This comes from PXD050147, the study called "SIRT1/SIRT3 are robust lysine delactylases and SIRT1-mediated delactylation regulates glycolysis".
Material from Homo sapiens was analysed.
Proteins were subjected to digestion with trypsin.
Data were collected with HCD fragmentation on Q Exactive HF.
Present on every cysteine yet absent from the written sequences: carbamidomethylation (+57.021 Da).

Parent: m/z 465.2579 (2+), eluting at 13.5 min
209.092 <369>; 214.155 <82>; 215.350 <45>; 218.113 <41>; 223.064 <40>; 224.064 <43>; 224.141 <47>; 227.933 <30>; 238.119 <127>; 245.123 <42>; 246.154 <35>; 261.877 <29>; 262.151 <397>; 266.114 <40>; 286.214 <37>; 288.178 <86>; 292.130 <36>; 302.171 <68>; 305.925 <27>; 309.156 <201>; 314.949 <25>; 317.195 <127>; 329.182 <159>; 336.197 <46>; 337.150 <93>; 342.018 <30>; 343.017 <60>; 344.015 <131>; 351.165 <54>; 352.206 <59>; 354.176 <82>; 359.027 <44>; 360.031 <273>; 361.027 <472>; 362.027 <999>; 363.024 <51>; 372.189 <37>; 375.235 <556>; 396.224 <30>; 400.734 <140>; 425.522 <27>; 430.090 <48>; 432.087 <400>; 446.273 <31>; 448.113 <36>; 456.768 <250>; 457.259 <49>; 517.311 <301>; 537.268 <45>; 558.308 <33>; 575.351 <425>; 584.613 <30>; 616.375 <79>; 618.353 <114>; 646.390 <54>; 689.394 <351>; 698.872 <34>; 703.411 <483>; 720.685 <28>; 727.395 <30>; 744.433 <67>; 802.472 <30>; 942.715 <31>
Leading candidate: EPGAK[+72.0211]ISR
How sure: likely, 75%
Interpreted peaks: 209.09 [b2-H2O], 245.12 [y2-NH3], 262.15 [y2], 266.11 [b3-H2O], 288.18 [y4 2+], 329.18 [internal GAK[+72.0211]], 337.15 [b4-H2O], 352.21 [y6 2+], 375.24 [y3], 400.73 [y7 2+], 537.27 [b5-H2O], 575.35 [y4], 646.39 [y5], 703.41 [y6]